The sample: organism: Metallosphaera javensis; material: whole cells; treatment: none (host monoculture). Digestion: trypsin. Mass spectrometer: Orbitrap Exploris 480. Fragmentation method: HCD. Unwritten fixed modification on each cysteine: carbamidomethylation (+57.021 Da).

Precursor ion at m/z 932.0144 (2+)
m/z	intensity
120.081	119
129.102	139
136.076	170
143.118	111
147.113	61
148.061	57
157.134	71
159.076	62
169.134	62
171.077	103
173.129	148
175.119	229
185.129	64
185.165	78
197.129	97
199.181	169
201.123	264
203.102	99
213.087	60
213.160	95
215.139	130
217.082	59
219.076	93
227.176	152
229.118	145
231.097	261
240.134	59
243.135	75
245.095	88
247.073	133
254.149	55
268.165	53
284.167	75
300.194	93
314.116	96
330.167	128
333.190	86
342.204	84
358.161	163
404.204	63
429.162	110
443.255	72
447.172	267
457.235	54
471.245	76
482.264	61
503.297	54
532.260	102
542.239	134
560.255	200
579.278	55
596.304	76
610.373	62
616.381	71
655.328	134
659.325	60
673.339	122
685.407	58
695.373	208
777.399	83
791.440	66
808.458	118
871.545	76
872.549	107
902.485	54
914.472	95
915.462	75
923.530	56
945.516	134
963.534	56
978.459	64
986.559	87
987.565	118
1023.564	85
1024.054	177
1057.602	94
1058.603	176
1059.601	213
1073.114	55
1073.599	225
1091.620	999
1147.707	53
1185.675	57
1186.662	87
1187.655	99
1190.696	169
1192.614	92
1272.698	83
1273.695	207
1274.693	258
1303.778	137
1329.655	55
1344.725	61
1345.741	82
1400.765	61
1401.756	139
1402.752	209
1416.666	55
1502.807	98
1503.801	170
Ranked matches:
  TETDILVPAALENVIHK, secure
Chemical formula: C83H139N21O27 | Monoisotopic mass: 1862.0149 Da | Error: -0.4 ppm | Backbone bonds with an ion: 8 of 16 | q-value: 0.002 | Precursor neutral mass: 1862.014 Da | Residues the ladder does not order: T1-E2, T3-D4, P8-A9, A10-E12, N13-H16
Marked peaks:
147.11 → y1
610.37 → y5
923.53 → y8
1091.62 → y10
1190.70 → y11
1303.78 → y12
231.10 → b2
447.17 → b4
560.26 → b5
673.34 → b6
129.10 → y1-18
808.46 → y15-17^2
213.09 → b2-18
429.16 → b4-18
655.33 → b6-18
203.10 → a2
532.26 → a5
240.13 → int. PAA
268.17 → int. VPA
330.17 → int. TDI
342.20 → int. DIL
482.26 → int. PAALE
596.30 → int. PAALEN